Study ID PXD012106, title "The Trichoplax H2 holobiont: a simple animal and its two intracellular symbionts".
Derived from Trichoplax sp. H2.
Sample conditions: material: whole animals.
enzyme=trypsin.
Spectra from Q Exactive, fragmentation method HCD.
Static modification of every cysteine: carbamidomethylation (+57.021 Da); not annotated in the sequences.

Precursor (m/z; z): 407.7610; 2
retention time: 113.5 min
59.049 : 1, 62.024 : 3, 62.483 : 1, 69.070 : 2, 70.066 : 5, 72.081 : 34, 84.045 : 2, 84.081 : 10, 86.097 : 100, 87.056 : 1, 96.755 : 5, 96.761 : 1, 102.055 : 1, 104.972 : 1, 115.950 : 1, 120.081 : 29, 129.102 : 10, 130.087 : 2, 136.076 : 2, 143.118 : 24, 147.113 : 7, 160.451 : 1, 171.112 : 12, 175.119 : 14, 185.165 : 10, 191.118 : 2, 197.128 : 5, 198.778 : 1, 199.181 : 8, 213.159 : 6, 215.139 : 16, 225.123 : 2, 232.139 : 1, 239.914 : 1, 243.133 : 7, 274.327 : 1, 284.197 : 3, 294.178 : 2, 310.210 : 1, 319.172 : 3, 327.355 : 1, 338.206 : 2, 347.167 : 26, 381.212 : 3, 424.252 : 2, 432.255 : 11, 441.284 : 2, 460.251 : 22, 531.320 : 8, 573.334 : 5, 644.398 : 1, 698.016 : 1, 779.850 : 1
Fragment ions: 72.081: imm V, 86.097: imm L/I, 143.118: a2, 171.112: b2, 175.119: y1, 185.165: int. VI-CO, 213.159: int. VI, 232.139: y2, 284.197: b3, 319.172: y3, 432.255: y4, 531.320: y5, 644.398: y6
Assignment: AVIVLSGR (very high)
Theoretical neutral mass: 813.5072 Da
Explained intensity: 53%
From protein: 60S ribosomal protein L27 (TRIADDRAFT_63098, B3RQZ4)
Residues: 10-17
Observed mass: 813.507 Da
Order taken from the database: A1-V2